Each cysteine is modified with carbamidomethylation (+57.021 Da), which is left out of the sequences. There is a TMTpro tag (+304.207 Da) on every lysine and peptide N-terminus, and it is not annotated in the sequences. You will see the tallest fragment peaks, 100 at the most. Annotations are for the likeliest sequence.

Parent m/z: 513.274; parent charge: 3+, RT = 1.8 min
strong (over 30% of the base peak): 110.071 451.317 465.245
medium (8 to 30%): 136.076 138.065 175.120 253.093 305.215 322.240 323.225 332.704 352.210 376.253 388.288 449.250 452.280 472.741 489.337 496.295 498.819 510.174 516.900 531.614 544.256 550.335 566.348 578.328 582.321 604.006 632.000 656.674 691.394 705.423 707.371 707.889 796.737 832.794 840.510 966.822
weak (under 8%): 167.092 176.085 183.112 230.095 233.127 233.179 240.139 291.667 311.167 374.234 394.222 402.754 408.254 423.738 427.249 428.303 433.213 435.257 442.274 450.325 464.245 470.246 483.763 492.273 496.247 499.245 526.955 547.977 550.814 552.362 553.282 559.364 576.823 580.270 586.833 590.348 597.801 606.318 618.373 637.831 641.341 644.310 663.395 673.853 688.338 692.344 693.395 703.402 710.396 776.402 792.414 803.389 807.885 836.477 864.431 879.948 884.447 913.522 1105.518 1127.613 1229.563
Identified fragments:
m/z 451.317: y1 +K
m/z 566.348: y2 +D
m/z 703.402: y3 +H
m/z 352.210: y3 2+
m/z 465.245: b1 +C
m/z 578.328: b2 +L
m/z 544.256: b6 2+
m/z 550.335: a2
m/z 510.174: int PCHD
m/z 110.071: immonium H
m/z 305.215: whole tag
Possible peptides:
- CLPCHDK (95%)
Elemental formula: C53[13C]14H110N14[15N]4O18S2
Share of listed intensity explained: 31%
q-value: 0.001
Precursor neutral mass: 1536.800 Da

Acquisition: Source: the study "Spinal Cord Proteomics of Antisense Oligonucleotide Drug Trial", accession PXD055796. Sample organism: Homo sapiens. Enzyme used for proteolysis: trypsin. Precursors were fragmented using HCD; instrument: Orbitrap Astral.